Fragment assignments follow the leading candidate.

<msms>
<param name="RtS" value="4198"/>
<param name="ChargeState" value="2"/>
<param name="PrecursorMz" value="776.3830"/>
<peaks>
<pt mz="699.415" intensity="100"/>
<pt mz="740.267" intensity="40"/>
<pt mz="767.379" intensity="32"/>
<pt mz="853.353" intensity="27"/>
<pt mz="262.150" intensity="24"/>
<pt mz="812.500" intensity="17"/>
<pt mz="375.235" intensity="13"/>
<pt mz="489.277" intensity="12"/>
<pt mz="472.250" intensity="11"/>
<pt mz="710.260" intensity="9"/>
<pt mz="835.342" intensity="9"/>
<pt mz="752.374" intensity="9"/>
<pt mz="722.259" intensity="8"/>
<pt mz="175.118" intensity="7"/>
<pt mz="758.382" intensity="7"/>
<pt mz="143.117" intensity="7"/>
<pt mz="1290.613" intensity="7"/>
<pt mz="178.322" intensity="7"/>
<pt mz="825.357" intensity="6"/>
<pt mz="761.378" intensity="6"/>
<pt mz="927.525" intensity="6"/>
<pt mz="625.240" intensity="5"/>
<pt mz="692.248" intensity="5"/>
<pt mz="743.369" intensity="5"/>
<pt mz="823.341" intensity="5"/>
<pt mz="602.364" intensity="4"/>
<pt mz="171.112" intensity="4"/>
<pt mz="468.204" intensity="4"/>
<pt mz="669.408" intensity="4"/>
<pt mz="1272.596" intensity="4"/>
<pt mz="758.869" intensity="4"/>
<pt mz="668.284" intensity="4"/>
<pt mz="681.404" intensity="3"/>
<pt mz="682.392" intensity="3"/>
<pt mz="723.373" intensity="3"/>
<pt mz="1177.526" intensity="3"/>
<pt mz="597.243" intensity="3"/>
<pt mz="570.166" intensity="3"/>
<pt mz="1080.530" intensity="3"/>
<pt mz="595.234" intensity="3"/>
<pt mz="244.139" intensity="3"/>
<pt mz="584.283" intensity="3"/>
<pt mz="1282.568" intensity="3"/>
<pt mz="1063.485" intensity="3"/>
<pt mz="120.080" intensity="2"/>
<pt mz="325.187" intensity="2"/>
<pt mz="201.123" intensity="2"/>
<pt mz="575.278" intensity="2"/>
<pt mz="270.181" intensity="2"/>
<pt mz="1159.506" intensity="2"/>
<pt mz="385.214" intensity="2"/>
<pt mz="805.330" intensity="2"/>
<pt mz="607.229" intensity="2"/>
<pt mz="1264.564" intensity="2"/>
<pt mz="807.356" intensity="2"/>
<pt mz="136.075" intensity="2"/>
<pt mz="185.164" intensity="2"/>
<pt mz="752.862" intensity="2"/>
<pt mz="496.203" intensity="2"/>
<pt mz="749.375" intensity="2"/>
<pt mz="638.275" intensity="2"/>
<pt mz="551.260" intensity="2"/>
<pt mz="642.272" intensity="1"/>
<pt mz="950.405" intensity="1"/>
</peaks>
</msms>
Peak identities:
| m/z | ion |
|---|---|
| 175.12 | y1 +R |
| 262.15 | y2 +S |
| 375.24 | y3 +I |
| 489.28 | y4 +N |
| 602.36 | y5 +L |
| 699.42 | y6 +P |
| 812.50 | y7 +L |
| 927.53 | y8 +D |
| 1080.53 | y9 +E(+23.96) |
| 584.28 | y10²⁺ +S |
| 171.11 | b2 +GI |
| 270.18 | b3 +V |
| 625.24 | b6 +DSE(+23.96) |
| 740.27 | b7 +D |
| 853.35 | b8 +L |
| 950.41 | b9 +P |
| 1063.49 | b10 +L |
| 1177.53 | b11 +N |
| 1290.61 | b12 +I |
| 244.14 | y2-H2O |
| 472.25 | y4-NH3 |
| 681.40 | y6-H2O |
| 682.39 | y6-NH3 |
| 575.28 | y10-H2O²⁺ |
| 1264.56 | y11-H2O |
| 607.23 | b6-H2O |
| 722.26 | b7-H2O |
| 835.34 | b8-H2O |
| 1159.51 | b11-H2O |
| 1272.60 | b12-H2O |
| 143.12 | a2 |
| 597.24 | a6 |
| 825.36 | a8 |
| 767.38 | precursor-H2O²⁺ |
| 201.12 | int IS |
| 325.19 | int PLN |
Suggested sequence: GIVDSEDLPLNISR plus an aluminium ion in place of three protons (+23.958 Da), site not determined
Estimated probability: 0.90

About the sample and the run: The study's record names Yarrowia lipolytica and Rhodotorula toruloides. Conditions of this sample: strain: IFO0880; material: cells; method: label-free data-dependent acquisition, Orbitrap Fusion Lumos. The digesting enzyme was trypsin. MS/MS fragmentation: HCD.